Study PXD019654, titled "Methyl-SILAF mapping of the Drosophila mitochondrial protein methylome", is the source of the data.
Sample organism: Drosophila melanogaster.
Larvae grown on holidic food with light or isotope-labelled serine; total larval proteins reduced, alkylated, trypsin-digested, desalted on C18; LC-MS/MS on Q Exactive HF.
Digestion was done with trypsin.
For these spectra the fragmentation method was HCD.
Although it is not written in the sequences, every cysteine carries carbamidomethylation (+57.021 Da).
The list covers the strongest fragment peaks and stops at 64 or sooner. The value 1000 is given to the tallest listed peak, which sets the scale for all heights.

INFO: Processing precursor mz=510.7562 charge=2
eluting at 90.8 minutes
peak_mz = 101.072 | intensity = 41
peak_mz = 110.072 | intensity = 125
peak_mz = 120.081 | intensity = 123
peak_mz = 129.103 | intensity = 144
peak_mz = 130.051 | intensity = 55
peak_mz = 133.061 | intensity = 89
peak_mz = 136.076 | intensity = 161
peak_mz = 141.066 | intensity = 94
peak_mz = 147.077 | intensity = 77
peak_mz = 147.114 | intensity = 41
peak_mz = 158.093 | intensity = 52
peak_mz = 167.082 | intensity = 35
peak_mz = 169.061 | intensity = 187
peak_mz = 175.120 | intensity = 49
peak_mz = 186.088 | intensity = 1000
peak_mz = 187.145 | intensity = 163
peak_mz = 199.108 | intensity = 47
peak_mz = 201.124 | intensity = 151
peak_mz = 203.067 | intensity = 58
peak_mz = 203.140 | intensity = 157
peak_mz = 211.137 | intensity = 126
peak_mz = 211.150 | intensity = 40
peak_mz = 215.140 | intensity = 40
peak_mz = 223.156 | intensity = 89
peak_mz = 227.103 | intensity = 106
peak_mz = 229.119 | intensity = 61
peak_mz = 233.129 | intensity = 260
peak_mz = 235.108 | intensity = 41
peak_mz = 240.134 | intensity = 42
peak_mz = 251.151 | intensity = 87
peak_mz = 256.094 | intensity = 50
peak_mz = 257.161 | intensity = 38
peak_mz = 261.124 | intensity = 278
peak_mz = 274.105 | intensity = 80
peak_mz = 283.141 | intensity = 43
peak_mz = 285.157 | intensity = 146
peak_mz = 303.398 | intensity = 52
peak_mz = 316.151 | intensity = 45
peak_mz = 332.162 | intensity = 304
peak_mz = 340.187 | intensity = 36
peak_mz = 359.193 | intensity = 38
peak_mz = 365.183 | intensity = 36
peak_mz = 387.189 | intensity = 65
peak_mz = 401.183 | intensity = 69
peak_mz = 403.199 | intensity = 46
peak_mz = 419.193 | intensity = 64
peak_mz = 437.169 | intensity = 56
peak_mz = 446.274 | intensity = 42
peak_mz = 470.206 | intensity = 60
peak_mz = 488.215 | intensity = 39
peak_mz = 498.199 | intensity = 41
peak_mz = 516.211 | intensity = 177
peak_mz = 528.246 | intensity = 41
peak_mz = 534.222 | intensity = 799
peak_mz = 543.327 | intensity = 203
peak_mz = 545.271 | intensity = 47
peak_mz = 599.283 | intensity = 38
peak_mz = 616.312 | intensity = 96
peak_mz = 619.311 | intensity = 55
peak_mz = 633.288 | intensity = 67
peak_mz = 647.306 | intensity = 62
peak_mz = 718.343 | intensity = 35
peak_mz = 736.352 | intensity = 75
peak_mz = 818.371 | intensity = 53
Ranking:
- ANVPYASDLA | very high
Elemental formula: C45H69N11O16
Intensity explained: 52%
Bond coverage: 5 of 9
Taxon: Drosophila melanogaster
Identified fragments: 203.140 = y2, 736.352 = y7, 186.088 = b2, 285.157 = b3, 545.271 = b5, 616.312 = b6, 818.371 = b8, 387.189 = y4-H2O, 718.343 = y7-H2O, 169.061 = b2-NH3, 365.183 = b4-NH3, 528.246 = b5-NH3, 599.283 = b6-NH3, 158.093 = a2, 257.161 = a3, 256.094 = int. ASD-H2O, 274.105 = int. ASD, 316.151 = int. SDL, 332.162 = int. PYA, 419.193 = int. PYAS, 437.169 = int. YASD, 534.222 = int. PYASD, 647.306 = int. PYASDL, 136.076 = Imm-Y